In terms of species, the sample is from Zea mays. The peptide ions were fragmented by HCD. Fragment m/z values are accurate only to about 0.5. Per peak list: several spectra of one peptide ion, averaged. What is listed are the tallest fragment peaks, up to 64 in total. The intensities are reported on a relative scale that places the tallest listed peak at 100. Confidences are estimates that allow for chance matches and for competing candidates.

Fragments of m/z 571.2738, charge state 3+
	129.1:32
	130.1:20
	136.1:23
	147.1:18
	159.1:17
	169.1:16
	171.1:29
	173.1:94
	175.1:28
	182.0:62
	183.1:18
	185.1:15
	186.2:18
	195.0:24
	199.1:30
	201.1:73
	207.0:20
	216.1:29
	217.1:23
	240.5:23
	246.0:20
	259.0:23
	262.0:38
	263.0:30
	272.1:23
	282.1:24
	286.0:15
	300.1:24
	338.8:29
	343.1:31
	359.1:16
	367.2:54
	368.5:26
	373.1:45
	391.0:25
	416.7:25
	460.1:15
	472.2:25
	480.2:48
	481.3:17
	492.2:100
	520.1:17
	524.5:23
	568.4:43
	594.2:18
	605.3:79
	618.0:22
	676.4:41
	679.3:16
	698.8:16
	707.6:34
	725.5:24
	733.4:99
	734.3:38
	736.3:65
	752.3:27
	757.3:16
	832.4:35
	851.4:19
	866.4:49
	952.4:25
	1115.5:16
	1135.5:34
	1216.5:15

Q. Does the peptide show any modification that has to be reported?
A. Yes, specifically oxidation on M2.

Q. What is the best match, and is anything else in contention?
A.
* DM[Oxidation]TNVSSEVGPVHAPR | 0.99

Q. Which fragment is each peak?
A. 175.1 [y1] | 272.1 [y2] | 343.1 [y3] | 480.2 [y4] | 676.4 [y6] | 338.8 [y6²⁺] | 733.4 [y7] | 367.2 [y7²⁺] | 832.4 [y8] | 416.7 [y8²⁺] | 1135.5 [y11] | 568.4 [y11²⁺] | 618.0 [y12²⁺] | 725.5 [y14²⁺] | 472.2 [y9-H2O²⁺] | 460.1 [b4-H2O] | 734.3 [y7+i]

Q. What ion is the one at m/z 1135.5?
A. m/z 1135.5 is assigned as y11, that is, the last 11 residues (SSEVGPVHAPR), charge 1+.

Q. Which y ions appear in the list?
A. y1, y2, y3, y4, y6, y7, y8, y11, y12 and y14.